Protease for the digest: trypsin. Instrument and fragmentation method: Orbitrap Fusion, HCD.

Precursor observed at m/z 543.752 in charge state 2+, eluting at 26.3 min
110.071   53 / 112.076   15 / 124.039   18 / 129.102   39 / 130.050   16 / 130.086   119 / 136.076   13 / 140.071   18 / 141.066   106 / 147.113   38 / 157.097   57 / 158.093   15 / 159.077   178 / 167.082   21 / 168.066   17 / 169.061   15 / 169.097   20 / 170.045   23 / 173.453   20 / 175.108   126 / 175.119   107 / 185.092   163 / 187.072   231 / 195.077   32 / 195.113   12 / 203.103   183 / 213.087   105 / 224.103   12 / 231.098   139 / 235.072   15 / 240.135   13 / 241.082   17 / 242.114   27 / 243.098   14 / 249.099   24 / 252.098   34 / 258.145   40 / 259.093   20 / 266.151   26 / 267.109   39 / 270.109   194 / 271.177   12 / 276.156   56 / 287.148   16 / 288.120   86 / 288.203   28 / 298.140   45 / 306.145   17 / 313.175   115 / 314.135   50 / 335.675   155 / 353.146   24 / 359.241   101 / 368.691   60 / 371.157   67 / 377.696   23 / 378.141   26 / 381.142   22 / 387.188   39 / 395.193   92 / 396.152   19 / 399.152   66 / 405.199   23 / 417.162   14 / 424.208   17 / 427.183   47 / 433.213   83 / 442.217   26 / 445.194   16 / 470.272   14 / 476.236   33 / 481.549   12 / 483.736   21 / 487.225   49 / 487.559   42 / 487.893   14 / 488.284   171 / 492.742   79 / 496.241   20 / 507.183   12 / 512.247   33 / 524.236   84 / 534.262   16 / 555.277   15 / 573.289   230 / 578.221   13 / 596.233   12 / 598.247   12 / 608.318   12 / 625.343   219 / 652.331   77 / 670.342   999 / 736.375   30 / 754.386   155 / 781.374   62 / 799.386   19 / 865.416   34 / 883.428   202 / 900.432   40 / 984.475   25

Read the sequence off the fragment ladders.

Since the precursor at m/z 543.752 has charge 2+, its neutral mass is 1085.489 Da.

y ladder as read from the C-terminus, with water plus a proton (19.018) as the base:
y1 147.113: +128.095 = K
y2 276.156: +129.043 = E
y3 405.199: +129.043 = E
y4 476.236: +71.037 = A
y5 573.289: +97.053 = P
y6 670.342: +97.053 = P
y7 799.386: +129.044 = E
y8 900.432: +101.046 = T
Remainder from the last y ion to MH+: 186.06 = a gap consistent with W, or A + D, or E + G

From the N-terminus, the b series, with one proton (1.007) as its origin:
b ion 187.072: +186.065 = a gap consistent with W, or A + D, or E + G
b ion 288.120: +101.048 = T
b ion 417.162: +129.042 = E

Partial sequence: {186.065}TEPPAEEK.

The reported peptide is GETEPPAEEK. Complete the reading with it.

- GE: calculated 186.064, observed 186.065
Its calculated mass is 1085.488 Da, and the precursor gives 1085.489.

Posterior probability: 99%
Fragment annotation: y6 at 670.342 | b2 at 187.072 | y5 at 573.289 | b3-18 at 270.109 | a2 at 159.077 | y6^2 at 335.675 | ET internal at 231.098 | y1-17 at 130.086 | ET-18 internal at 213.087 | EPPA internal at 395.193 | b3 at 288.120 | PPAEE internal at 524.236 | y6-18 at 652.331 | b4-18 at 399.152 | y7-18 at 781.374 | y2 at 276.156 | PAEE internal at 427.183 | PAE internal at 298.140 | y2-18 at 258.145 | y8 at 900.432 | y3-18 at 387.188 | y1-18 at 129.102 | y1 at 147.113 | y4 at 476.236 | PPA internal at 266.151 | y3 at 405.199 | EE internal at 259.093 | PA internal at 169.097 | y7 at 799.386 | EE-18 internal at 241.082 | y5^2 at 287.148 | y5-18 at 555.277 | b2-18 at 169.061 | b4 at 417.162 | PP internal at 195.113
Looks chimeric with: TTEEHEALR, 2+, precursor 543.26. Ions: y1 at 175.119 | b2 at 203.103 | y2 at 288.203 | y3 at 359.241 | y4 at 488.284 | b5 at 598.247 | y5 at 625.343 | y6 at 754.386 | y7 at 883.428 | y8 at 984.475